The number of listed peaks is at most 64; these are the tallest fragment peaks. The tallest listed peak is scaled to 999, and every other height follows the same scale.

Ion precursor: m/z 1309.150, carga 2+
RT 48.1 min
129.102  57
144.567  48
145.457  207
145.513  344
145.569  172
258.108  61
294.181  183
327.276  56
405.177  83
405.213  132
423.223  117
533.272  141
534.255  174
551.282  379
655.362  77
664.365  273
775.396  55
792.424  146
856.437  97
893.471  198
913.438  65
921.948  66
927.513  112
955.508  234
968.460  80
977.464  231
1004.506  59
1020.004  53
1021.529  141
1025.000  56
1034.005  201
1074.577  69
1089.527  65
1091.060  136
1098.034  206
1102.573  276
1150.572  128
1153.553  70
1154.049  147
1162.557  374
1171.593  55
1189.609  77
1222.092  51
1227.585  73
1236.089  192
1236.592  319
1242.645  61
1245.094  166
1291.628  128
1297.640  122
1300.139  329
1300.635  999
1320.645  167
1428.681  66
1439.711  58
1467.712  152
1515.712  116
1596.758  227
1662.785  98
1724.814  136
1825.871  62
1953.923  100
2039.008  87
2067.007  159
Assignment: KRAGGANSNVFSMFEQTQIQEFK (0.99)
Mods: none
Matched intensity: 86%
Bonds covered: 16 of 22
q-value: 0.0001
Protein match: Myosin regulatory light chain 2, ventricular/cardiac muscle isoform (MYL2, P10916)
Residues: 8-30
Protein's organism: Homo sapiens
Neutral mass: 2616.285 Da
Identified fragments: 1300.635 is precursor-NH3 2+ | 551.282 is y4 | 1162.557 is b21 2+ | 1300.139 is precursor-H2O 2+ | 1236.592 is y22-NH3 2+ | 1102.573 is b11 | 664.365 is y5 | 955.508 is b10 | 977.464 is b18 2+ | 1596.758 is b15 | 1098.034 is b20 2+ | 1034.005 is b19 2+ | 893.471 is y7 | 1236.089 is b22 2+ | 294.181 is y2 | 534.255 is y4-NH3 | 1320.645 is b13 | 1245.094 is y22 2+ | 2067.007 is b19 | 1467.712 is b14 | 1154.049 is b21-NH3 2+ | 792.424 is y6 | 533.272 is y4-H2O | 1021.529 is y8 | 1724.814 is b16 | 405.213 is y3-H2O | 1150.572 is y9 | 1297.640 is y10 | 423.223 is y3 | 1515.712 is y12 | 927.513 is a10 | 1953.923 is b18 | 1662.785 is y13 | 856.437 is b9 | 2039.008 is a19 | 405.177 is int. FEQ | 968.460 is b18-H2O 2+ | 655.362 is b7 | 1189.609 is b12 | 1227.585 is b22-NH3 2+ | 1153.553 is b21-H2O 2+ | 1074.577 is a11 | 1428.681 is y11 | 1089.527 is b20-NH3 2+ | 913.438 is b17 2+ | 1825.871 is b17 | 258.108 is int. EQ | 1004.506 is y8-NH3 | 1439.711 is a14 | 129.102 is y1-H2O | 1025.000 is b19-H2O 2+ | 1171.593 is b12-H2O | 775.396 is y6-NH3

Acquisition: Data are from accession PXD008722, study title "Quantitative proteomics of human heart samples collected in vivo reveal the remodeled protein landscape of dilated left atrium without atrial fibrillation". Species of origin: Homo sapiens. Sample details: material: right atrium biopsy; clinical group: mitral valve regurgitation; fraction: 5. The digest was prepared with trypsin. Note that the data were acquired on Q Exactive with HCD fragmentation.